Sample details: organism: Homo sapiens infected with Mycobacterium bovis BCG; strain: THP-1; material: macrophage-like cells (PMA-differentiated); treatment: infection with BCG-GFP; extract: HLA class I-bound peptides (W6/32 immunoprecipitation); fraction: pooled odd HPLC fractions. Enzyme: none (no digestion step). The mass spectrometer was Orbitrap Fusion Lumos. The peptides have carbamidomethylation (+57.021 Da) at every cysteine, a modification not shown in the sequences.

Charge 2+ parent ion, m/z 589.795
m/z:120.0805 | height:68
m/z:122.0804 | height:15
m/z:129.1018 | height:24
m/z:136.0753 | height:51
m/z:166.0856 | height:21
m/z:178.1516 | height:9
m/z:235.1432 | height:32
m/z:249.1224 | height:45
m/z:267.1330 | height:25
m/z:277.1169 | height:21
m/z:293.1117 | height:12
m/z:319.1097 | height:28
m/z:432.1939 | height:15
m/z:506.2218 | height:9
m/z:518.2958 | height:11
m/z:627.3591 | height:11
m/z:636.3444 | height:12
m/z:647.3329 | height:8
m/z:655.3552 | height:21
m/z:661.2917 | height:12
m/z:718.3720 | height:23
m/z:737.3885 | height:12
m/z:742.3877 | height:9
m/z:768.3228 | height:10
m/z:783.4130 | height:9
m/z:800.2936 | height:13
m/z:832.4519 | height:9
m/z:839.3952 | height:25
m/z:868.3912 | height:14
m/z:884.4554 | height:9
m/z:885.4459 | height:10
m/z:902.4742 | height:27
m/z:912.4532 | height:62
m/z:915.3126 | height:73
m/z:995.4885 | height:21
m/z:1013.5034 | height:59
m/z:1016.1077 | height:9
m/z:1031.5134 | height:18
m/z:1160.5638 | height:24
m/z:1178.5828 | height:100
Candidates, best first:
- FEKIHQETF [firm, 99%]
Modified residues: none
Molecular formula: C55H79N13O16
Matched intensity: 57%
From protein: Splicing factor 3B subunit 3 (SF3B3, Q15393)
Protein positions: 99-107
Order not shown by the fragments: K3-I4
Identified fragments: 120.0805 = imm. F, 166.0856 = y1, 249.1224 = a2, 267.1330 = y2, 277.1169 = b2, 506.2218 = y4-H2O, 518.2958 = b4, 627.3591 = a5, 655.3552 = b5, 661.2917 = y5, 783.4130 = b6, 884.4554 = y7-H2O, 885.4459 = y7-NH3, 902.4742 = y7, 912.4532 = b7, 995.4885 = b8-H2O, 1013.5034 = b8, 1031.5134 = y8, 1178.5828 = parent